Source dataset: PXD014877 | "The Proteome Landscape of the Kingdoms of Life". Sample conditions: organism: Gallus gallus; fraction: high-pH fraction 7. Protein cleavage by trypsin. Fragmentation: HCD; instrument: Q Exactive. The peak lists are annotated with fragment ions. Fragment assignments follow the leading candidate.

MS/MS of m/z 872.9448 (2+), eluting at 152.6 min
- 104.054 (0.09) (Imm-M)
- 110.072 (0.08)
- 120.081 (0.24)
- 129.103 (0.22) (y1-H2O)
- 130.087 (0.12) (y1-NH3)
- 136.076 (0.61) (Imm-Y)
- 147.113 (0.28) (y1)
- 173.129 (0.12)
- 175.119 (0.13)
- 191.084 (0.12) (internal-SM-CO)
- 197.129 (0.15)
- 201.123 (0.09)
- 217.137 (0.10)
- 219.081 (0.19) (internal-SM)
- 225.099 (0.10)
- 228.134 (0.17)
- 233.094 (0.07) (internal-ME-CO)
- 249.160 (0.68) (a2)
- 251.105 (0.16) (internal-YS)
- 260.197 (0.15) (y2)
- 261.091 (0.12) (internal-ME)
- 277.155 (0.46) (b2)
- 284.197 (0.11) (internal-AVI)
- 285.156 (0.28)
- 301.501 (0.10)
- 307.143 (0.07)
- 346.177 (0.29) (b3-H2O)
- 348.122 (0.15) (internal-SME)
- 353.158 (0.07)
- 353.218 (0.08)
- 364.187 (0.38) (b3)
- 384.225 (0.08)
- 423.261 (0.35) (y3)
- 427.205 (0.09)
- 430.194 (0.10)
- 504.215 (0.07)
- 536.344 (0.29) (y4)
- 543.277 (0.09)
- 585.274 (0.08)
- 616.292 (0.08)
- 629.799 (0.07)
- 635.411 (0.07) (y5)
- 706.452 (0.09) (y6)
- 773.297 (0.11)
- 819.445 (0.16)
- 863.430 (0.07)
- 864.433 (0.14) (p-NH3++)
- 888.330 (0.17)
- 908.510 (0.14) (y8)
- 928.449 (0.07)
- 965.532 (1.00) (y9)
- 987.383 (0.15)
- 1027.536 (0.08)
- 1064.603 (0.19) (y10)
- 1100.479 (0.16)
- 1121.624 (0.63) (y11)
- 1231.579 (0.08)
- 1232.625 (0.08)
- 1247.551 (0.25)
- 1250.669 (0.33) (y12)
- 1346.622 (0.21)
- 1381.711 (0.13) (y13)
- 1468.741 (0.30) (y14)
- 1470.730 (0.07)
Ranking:
1. LYSMEGVGSDAVIYLK [99%]
PTMs: none
Monoisotopic mass: 1743.8753 Da
Matched intensity: 66%
Backbone bonds with an ion: 13 of 15
From protein: Protein-serine/threonine kinase (PDK3, A0A8V0X4J1)
Location: 352-367
Stretches of unproven order: L1-Y2, S9-D10